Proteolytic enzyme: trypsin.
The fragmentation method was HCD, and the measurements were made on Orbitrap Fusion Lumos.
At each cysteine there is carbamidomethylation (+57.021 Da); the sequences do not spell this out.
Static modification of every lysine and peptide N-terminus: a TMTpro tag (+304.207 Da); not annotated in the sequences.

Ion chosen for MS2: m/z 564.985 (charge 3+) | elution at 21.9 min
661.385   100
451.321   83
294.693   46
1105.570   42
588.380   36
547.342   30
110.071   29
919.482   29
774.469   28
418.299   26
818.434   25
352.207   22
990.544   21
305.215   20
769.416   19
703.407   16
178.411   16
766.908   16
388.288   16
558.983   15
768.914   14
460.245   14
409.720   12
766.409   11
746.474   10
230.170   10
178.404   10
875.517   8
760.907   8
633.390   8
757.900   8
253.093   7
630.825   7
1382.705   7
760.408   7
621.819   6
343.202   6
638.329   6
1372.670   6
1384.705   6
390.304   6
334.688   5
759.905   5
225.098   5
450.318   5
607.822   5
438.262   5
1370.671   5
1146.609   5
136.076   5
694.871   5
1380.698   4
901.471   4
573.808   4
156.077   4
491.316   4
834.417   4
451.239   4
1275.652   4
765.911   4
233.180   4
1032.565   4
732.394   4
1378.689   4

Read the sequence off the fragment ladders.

The precursor at m/z 564.985 with charge 3+ has a neutral mass of 1691.933 Da.

Reading the y ions from the C-terminus, with water plus a proton (19.018) as the start:
y1 451.321: +432.303 = K(+304.21)
y2 588.380: +137.059 = H
y3 703.407: +115.027 = D
y4 818.434: +115.027 = D
y5 919.482: +101.048 = T
y6 1032.565: +113.083 = L/I
y7 1146.609: +114.044 = N
y8 1275.652: +129.043 = E
The last y ion falls 417.29 short of MH+, which corresponds to L/I with the terminal +304.21

Stepping through the b ions from the N-terminus, beginning from a proton (1.007):
b1 418.299: +417.292 = L/I with the terminal +304.21
b2 547.342: +129.043 = E
b3 661.385: +114.043 = N
b4 774.469: +113.084 = L/I
b5 875.517: +101.048 = T
b6 990.544: +115.027 = D
b7 1105.570: +115.026 = D
The whole peptide (MH+ - H2O) lies 569.36 above the last b ion, matching maybe H + K(+304.21); order not shown

The peptide that matches is LENITDDHK, with a calculated mass of 1691.934 Da. The mass differences alone cannot distinguish L from I.

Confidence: firm
Annotated peaks: 451.321 = y1 | 588.380 = y2 | 294.693 = y2(2+) | 703.407 = y3 | 352.207 = y3(2+) | 818.434 = y4 | 409.720 = y4(2+) | 919.482 = y5 | 460.245 = y5(2+) | 1032.565 = y6 | 1146.609 = y7 | 573.808 = y7(2+) | 1275.652 = y8 | 638.329 = y8(2+) | 418.299 = b1 | 547.342 = b2 | 661.385 = b3 | 774.469 = b4 | 875.517 = b5 | 990.544 = b6 | 1105.570 = b7 | 621.819 = b8(2+) | 343.202 = y3-18(2+) | 901.471 = y5-18 | 451.239 = y5-18(2+) | 390.304 = a1 | 633.390 = a3 | 746.474 = a4 | 558.983 = parent-18(3+) | 225.098 = int DH-28 | 253.093 = int DH | 110.071 = imm. H | 305.215 = tag ion